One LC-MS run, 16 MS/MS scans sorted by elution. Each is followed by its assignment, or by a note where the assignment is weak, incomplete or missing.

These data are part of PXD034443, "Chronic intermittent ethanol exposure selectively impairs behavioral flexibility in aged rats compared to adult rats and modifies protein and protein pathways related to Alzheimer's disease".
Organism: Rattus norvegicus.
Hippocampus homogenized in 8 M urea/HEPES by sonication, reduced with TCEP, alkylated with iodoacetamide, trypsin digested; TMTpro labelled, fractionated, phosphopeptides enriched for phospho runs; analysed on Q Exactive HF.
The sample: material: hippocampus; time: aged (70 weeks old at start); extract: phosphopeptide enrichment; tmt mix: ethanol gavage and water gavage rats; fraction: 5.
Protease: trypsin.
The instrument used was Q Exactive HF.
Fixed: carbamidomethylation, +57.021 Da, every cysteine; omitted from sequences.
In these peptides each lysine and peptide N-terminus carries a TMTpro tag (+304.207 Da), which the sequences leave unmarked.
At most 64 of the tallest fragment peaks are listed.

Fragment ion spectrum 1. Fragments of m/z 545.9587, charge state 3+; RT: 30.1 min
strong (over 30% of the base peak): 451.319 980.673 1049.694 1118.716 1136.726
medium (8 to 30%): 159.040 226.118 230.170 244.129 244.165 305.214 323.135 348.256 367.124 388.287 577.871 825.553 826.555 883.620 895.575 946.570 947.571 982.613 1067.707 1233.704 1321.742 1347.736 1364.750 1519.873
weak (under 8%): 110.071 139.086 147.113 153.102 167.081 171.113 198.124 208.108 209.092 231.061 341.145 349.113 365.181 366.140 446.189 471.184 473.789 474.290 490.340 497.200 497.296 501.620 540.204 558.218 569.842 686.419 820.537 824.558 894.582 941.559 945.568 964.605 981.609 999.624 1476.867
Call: none found
Neutral mass: 1634.854 Da

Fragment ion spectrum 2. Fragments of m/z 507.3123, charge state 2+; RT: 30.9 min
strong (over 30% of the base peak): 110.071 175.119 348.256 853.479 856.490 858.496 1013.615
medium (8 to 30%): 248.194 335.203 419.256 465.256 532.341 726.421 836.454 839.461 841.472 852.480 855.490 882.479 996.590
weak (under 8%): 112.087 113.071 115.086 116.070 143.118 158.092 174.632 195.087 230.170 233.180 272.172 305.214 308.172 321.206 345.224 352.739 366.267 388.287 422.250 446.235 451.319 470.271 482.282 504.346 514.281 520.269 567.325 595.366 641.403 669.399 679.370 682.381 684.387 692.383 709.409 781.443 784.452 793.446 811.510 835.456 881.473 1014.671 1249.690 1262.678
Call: unknown
Neutral mass: 1012.610 Da

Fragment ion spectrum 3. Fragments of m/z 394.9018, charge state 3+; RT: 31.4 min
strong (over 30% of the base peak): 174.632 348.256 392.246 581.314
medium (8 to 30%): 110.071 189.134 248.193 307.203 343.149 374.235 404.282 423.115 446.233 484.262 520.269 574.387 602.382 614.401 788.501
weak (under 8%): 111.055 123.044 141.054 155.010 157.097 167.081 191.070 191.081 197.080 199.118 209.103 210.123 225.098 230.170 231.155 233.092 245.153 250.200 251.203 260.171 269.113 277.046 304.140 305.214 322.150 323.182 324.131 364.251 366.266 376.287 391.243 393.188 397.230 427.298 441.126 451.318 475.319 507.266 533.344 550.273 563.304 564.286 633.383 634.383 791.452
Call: unknown
Neutral mass: 1181.684 Da

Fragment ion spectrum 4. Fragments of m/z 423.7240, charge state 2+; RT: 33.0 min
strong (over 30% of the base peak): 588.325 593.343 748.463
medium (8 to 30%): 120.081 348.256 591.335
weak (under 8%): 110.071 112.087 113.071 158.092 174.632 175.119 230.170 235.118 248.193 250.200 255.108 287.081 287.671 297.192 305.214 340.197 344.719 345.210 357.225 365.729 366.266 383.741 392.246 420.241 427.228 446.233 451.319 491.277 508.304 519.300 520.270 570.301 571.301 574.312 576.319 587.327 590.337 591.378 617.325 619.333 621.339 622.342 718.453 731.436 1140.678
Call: no reliable match
Neutral mass: 845.433 Da

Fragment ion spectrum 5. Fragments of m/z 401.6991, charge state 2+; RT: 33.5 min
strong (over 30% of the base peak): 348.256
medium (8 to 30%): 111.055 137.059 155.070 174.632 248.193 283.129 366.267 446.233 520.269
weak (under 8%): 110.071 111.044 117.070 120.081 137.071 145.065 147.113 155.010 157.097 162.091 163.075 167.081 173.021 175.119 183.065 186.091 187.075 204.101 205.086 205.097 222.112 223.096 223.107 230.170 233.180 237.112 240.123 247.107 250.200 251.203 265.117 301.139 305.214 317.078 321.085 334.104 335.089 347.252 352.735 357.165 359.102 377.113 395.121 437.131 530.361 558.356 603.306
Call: unknown
Neutral mass: 801.384 Da

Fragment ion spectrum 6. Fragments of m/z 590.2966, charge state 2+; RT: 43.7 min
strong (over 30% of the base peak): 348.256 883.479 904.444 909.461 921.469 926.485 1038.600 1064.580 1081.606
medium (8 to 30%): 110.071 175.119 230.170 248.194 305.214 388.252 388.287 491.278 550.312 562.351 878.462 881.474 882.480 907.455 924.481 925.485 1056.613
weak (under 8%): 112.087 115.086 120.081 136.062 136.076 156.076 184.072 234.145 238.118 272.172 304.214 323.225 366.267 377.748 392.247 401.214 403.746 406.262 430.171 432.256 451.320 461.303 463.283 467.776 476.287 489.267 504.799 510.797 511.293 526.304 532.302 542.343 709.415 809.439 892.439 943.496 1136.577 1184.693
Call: none found
Neutral mass: 1178.579 Da

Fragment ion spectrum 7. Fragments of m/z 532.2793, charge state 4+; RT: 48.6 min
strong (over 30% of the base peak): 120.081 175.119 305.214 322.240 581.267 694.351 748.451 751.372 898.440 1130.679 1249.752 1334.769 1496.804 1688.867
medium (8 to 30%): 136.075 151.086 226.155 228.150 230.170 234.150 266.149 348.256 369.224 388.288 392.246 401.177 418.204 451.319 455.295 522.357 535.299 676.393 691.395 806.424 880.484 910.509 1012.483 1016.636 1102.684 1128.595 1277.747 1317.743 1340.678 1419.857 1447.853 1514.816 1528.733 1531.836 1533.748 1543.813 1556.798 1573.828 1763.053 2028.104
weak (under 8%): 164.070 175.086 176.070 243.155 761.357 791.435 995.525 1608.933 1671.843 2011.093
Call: unidentified
Neutral mass: 2125.088 Da

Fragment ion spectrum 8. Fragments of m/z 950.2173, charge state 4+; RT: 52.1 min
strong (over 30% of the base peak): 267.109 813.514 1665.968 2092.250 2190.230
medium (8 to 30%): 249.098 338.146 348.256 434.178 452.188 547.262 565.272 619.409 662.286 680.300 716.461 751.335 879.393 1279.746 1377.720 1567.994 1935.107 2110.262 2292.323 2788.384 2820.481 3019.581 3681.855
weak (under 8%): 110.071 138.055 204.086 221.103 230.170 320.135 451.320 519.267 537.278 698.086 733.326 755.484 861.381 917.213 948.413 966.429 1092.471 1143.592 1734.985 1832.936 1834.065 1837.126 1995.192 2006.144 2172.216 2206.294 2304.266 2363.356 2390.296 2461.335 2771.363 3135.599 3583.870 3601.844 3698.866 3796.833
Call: unidentified
Neutral mass: 3796.840 Da

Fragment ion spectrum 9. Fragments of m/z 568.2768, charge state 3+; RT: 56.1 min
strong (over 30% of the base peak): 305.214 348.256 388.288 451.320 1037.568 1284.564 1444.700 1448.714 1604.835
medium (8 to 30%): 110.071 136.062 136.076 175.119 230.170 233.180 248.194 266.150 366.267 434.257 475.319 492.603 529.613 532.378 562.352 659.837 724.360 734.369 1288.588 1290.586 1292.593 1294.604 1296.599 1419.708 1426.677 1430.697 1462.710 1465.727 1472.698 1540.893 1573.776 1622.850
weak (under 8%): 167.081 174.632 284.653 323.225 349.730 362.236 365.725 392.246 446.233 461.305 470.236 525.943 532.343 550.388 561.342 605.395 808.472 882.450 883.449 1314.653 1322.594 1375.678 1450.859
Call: unknown
Neutral mass: 1701.809 Da

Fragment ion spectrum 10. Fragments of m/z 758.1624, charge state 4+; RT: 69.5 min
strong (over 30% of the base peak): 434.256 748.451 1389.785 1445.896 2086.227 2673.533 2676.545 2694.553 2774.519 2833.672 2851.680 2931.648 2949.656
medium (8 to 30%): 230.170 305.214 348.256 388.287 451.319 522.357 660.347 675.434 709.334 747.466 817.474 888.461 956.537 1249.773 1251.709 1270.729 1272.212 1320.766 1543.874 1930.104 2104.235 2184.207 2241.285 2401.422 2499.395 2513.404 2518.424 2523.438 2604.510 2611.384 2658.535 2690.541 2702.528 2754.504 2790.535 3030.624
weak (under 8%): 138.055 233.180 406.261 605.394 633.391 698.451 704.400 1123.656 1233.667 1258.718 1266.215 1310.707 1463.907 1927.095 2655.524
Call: no confident match
Neutral mass: 3028.620 Da

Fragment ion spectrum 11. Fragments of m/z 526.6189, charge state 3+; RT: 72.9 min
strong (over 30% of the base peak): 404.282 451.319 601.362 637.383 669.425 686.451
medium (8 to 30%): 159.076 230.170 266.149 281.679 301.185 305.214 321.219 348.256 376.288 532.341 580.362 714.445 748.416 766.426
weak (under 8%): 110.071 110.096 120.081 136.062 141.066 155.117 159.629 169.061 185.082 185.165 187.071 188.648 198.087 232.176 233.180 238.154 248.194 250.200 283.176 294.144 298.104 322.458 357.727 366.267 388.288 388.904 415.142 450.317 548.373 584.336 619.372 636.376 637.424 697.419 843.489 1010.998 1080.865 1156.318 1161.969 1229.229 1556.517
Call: VQS[+79.9663]LEGEK (99%)
Modified residues: phosphorylation on S3; Monoisotopic mass: 1576.8359 Da; Explained intensity: 50%; Bonds covered: 6 of 7; Neutral mass: 1576.835 Da; Residues whose order the peaks leave open: S3-L4
Peak identities: 451.32: y1+, 580.36: y2+, 637.38: y3+, 766.43: y4+, 404.28: b1+, 532.34: b2+, 281.68: y2-H2O++, 619.37: y3-H2O+, 748.42: y4-H2O+, 601.36: b3-H3PO4+, 714.45: b4-H3PO4+, 843.49: b5-H3PO4+, 376.29: a1+, 159.08: EG-CO internal, 169.06: EG-H2O internal, 187.07: EG internal, 305.21: tag ion

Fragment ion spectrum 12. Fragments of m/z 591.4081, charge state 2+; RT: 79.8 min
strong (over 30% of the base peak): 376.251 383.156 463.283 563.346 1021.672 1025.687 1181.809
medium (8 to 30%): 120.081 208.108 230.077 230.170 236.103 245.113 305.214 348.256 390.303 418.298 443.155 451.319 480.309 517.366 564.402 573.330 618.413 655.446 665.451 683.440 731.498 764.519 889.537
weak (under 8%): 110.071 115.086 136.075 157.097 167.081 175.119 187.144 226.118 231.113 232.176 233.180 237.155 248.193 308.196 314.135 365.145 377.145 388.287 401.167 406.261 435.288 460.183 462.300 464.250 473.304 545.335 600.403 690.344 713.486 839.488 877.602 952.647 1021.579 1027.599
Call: no reliable match
Neutral mass: 1180.802 Da

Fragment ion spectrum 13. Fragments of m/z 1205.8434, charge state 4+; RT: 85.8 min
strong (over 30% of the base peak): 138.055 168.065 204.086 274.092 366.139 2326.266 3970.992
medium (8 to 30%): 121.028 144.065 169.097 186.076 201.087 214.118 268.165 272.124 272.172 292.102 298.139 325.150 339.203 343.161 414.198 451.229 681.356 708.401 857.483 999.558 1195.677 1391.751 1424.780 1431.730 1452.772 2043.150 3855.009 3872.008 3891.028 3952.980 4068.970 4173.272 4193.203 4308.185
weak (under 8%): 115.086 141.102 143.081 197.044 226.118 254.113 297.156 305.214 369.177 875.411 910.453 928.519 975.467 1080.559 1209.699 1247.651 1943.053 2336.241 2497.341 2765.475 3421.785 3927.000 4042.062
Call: unidentified
Neutral mass: 4819.344 Da

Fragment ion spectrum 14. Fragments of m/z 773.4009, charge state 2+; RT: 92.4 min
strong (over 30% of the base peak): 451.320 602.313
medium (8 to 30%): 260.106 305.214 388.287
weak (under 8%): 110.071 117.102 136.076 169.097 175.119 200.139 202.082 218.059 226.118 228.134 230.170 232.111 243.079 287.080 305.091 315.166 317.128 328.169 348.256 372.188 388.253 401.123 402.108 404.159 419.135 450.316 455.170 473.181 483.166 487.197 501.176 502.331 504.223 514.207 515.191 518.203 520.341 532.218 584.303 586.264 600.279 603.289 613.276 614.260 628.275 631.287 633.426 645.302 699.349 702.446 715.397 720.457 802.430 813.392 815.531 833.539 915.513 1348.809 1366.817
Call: unknown
Neutral mass: 1544.787 Da

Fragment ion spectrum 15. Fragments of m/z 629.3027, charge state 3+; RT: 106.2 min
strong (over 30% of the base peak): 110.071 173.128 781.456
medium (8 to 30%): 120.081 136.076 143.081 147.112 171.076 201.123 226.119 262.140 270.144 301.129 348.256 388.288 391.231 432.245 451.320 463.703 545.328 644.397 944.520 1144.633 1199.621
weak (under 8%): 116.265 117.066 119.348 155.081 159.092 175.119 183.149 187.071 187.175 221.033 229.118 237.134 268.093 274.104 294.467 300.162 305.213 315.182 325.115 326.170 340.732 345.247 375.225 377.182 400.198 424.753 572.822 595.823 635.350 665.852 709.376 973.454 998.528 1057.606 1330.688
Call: not identified
Neutral mass: 1884.886 Da

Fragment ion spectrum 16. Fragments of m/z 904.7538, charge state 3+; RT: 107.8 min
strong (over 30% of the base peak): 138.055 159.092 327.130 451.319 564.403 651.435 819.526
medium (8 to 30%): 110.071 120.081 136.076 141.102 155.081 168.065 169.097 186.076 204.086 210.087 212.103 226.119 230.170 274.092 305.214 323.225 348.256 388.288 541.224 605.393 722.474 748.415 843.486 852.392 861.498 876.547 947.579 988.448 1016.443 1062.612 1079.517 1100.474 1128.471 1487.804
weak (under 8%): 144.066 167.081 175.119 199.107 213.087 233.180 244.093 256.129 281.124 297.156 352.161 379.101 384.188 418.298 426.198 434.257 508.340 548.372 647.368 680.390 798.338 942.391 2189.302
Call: no confident match
Neutral mass: 2711.240 Da